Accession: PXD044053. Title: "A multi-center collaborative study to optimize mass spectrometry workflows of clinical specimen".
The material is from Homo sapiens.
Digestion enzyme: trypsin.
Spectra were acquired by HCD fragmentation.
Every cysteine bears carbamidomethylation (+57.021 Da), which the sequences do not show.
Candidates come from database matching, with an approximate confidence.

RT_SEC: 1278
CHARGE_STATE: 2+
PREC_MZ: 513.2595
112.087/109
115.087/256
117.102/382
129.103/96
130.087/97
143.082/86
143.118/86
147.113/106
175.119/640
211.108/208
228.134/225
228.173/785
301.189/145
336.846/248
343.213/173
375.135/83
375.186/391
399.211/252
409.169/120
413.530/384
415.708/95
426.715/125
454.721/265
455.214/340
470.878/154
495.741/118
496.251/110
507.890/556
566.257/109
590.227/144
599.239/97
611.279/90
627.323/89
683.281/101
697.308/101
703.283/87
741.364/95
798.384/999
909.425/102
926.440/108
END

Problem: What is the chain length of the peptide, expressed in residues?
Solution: Residues: 9.

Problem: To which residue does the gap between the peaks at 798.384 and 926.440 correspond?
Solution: Between the peaks lies a gap of 128.056, matching glutamine (Q), for which the residue mass is 128.059.

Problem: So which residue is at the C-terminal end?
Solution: That is arginine (R).

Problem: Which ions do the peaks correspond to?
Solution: 175.119 is y1, 399.211 is y3, 627.323 is y5, 741.364 is y6, 798.384 is y7, 926.440 is y8, 228.134 is b2, 909.425 is y8-17, 454.721 is y8-18^2, 455.214 is y8-17^2, 211.108 is b2-17, 697.308 is b7-17, 112.087 is imm. R-17

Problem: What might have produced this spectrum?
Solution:
* VQGNDISHR (99%)